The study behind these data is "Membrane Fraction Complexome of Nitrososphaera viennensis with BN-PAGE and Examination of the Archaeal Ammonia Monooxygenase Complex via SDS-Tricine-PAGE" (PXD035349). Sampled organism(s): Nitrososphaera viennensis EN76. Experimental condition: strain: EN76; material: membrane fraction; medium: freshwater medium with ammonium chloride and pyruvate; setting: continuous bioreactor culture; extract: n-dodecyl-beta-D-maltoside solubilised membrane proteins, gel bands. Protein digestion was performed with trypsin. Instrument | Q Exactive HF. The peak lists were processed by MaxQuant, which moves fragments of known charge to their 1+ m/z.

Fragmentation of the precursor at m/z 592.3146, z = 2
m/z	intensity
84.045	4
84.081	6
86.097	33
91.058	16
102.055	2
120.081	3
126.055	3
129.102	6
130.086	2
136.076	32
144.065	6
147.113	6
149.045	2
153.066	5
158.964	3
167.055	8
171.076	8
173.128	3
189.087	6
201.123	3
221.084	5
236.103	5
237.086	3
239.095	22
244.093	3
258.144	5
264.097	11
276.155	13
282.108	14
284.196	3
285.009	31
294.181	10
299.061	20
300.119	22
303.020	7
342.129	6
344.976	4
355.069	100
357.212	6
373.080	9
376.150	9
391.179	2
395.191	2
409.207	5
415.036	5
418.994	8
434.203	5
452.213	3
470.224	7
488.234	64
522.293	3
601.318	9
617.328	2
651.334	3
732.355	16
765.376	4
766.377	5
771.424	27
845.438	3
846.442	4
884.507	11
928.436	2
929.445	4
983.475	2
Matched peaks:
mz,ion
147.113,y1 +K
276.155,y2 +E
391.179,y3 +D
488.234,y4 +P
601.318,y5 +I
771.424,y7 +GL
884.507,y8 +I
300.119,b2 +[Acetyl]-EQ
470.224,b4 +IG
129.102,y1-H2O
130.086,y1-NH3
258.144,y2-H2O
282.108,b2-H2O
395.191,b3-H2O
452.213,b4-H2O
144.065,a1
284.196,int(IGL)
342.129,int(PDE)
84.045,imm E-H2O
84.081,imm K-NH3
86.097,imm L/I
102.055,imm E
Likeliest peptide: [Acetyl]-EQIGLIPDEK (85%)
PTMs: acetylation on the N-terminus; Elemental formula: C52H86N12O19; Calculated monoisotopic mass: 1182.6132 Da; Share of listed intensity explained: 38%; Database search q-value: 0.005; Protein match: Uncharacterized protein (NVIE_004540, A0A060HGB8); Measured neutral mass: 1182.615 Da; Order not fixed by the main ion series: E1-Q2